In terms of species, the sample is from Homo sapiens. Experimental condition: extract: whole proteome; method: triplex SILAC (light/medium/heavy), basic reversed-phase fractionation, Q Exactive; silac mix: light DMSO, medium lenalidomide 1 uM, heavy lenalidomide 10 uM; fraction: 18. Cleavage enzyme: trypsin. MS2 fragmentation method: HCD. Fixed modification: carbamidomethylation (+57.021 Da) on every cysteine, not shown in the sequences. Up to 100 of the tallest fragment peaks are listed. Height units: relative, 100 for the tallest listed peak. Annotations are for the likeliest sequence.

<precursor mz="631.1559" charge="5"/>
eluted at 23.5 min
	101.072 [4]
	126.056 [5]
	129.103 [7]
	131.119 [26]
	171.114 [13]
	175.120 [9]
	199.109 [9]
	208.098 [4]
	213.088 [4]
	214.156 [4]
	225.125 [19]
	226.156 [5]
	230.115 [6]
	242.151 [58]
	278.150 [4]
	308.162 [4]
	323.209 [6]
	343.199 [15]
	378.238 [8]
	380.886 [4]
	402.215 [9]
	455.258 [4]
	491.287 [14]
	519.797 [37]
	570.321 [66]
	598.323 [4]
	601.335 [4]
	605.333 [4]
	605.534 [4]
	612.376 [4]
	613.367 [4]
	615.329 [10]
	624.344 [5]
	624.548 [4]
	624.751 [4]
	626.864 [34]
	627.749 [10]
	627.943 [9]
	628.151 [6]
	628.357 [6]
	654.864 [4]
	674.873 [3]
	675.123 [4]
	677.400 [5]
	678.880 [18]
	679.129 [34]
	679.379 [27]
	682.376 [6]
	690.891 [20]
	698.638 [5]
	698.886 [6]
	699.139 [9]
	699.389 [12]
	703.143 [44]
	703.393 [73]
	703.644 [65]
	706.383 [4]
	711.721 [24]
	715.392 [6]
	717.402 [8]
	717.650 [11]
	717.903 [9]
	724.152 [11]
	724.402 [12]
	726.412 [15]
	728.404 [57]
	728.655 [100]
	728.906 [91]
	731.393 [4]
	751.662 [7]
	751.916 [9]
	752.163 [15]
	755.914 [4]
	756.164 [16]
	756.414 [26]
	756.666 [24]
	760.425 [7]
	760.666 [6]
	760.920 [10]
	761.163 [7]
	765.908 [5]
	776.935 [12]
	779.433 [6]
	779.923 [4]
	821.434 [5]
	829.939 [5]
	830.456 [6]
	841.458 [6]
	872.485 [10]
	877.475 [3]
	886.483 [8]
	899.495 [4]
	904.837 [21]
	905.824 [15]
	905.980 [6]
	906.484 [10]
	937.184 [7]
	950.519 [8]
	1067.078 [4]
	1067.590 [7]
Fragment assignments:
y(1) +R	175.120
y(7) 2+	378.238
y(9) 2+ +PE	491.287
y(10) 2+ +G	519.797
y(11) 2+ +T	570.321
y(12) 2+ +L	626.864
y(13) 2+ +Q	690.891
y(14) 2+ +A	726.412
y(15) 2+ +T	776.935
y(16) 2+ +E	841.458
y(17) 2+ +E	905.980
y(20) 2+ +PPK	1067.078
y(20) 3+	711.721
y(24) 3+	872.485
y(25) 3+ +P	904.837
b(2) +IQ	242.151
b(3) +T	343.199
b(16) 2+	886.483
b(17) 2+ +Q	950.519
b(20) 3+ +LTG	724.402
b(26) 3+	937.184
y(13)-NH3 2+	682.376
y(14)-H2O 2+	717.402
y(14)-NH3 2+	717.903
b(2)-NH3	225.125
b(16)-H2O 2+	877.475
a(2)	214.156
precursor-NH3 5+	627.749
PPK internal	323.209
PPPKKE internal	677.400
imm. Q	101.072
y(17) 2+ iso1	906.484
Hits:
#1 IQTPPPKKEPPKEETAQLTGPEAGRKPAR (prob. 0.99)
Molecular formula: C138H231N41O43
Bonds covered: 17 of 28
Species: Homo sapiens
Neutral mass: 3150.743 Da
Residues the ladder does not order: I1-Q2, P6-E9, P10-K12, P21-E22, A23-K26, P27-A28